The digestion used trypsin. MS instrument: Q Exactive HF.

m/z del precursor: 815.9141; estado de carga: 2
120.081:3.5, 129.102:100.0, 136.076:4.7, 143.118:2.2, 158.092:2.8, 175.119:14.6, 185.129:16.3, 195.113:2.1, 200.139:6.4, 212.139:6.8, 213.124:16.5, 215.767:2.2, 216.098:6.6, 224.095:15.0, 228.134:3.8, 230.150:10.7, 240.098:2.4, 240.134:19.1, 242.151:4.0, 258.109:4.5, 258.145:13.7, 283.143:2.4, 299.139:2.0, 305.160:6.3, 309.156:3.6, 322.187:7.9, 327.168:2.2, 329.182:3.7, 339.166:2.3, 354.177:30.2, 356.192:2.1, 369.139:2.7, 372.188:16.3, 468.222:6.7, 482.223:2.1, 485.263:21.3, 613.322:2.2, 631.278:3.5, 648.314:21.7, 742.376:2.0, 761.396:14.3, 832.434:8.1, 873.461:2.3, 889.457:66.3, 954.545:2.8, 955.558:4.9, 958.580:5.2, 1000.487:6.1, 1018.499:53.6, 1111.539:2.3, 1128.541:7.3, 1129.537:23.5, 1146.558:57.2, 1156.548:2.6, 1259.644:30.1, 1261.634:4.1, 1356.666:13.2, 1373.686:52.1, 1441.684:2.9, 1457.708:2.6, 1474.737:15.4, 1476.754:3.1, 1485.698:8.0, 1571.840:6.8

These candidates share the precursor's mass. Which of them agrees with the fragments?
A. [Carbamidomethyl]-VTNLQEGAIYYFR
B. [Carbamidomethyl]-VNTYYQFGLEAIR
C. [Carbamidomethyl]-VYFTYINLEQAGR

Final answer: A, [Carbamidomethyl]-VTNLQEGAIYYFR. Matched b and y ions per candidate: 13 for A, 4 for B and 2 for C.

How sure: probable, 85%
Identified fragments: 175.119 -> y1 | 322.187 -> y2 | 648.314 -> y4 | 761.396 -> y5 | 832.434 -> y6 | 889.457 -> y7 | 1018.499 -> y8 | 1259.644 -> y10 | 1373.686 -> y11 | 1474.737 -> y12 | 258.145 -> b2 | 372.188 -> b3 | 742.376 -> b6 | 158.092 -> y1-NH3 | 305.160 -> y2-NH3 | 468.222 -> y3-NH3 | 1000.487 -> y8-H2O | 1128.541 -> y9-H2O | 1356.666 -> y11-NH3 | 1457.708 -> y12-NH3 | 240.134 -> b2-H2O | 354.177 -> b3-H2O | 129.102 -> a1 | 230.150 -> a2 | 185.129 -> AI internal | 200.139 -> NL-CO internal | 216.098 -> TN internal | 228.134 -> NL internal | 240.098 -> QE-H2O internal | 242.151 -> LQ internal | 258.109 -> QE internal | 329.182 -> TNL internal | 356.192 -> NLQ internal | 120.081 -> immonium F | 136.076 -> immonium Y